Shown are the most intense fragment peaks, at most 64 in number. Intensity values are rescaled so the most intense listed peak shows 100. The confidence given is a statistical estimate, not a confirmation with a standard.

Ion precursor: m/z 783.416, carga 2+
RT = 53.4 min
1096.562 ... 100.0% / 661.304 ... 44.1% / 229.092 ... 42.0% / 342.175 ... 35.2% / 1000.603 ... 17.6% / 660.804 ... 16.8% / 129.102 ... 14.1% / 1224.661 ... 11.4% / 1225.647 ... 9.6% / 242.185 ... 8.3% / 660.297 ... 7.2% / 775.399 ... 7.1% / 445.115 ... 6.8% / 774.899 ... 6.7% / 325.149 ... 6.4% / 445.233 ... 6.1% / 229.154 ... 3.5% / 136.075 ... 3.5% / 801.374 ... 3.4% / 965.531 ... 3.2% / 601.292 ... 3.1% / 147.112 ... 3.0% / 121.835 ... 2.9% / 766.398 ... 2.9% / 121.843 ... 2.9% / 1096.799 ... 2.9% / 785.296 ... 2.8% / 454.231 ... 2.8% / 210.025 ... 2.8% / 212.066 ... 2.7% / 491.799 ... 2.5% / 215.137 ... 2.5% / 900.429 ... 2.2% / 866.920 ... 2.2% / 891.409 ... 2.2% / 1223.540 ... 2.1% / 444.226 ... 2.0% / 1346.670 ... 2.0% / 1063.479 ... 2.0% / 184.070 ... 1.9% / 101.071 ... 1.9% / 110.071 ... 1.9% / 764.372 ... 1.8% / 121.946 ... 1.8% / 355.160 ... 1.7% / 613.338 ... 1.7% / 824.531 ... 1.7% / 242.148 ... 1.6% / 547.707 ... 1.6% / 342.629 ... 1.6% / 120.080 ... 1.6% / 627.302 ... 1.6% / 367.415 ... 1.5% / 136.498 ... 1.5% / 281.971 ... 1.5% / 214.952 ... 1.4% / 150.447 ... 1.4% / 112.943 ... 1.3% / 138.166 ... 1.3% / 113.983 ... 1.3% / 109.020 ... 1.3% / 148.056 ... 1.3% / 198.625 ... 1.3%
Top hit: NNLKPVVAEFYGSK
Assignment confidence: confident
Next best: nothing close
Modifications: none
Chemical formula: C72H112N18O21
Calculated monoisotopic mass: 1564.8249 Da
Explained intensity: 58%
Backbone bonds with an ion: 8 of 13
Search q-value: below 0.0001
Specificity: one end was not made by the enzyme
Residues the ladder does not order: P5-V6, A8-E9, Y11-S13
Fragment matches: 147.112: y1 +K | 454.231: y4 +YGS | 601.292: y5 +F | 801.374: y7 +AE | 900.429: y8 +V | 1096.562: y10 +PV | 1224.661: y11 +K | 229.092: b2 +NN | 342.175: b3 +L | 965.531: b9 | 129.102: y1-H2O | 212.066: b2-NH3 | 325.149: b3-NH3 | 774.899: p-NH3 2+ | 242.185: LK internal | 120.080: imm F | 136.075: imm Y | 775.399: p-NH3 2+ M+1

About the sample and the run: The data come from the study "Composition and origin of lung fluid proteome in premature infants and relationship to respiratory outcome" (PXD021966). This one is from Homo sapiens. Experimental condition: material: tracheal aspirate; clinical group: intubated premature infant with lung injury. Protease for the digest: trypsin. Fragmentation was carried out by HCD, with Q Exactive as the instrument.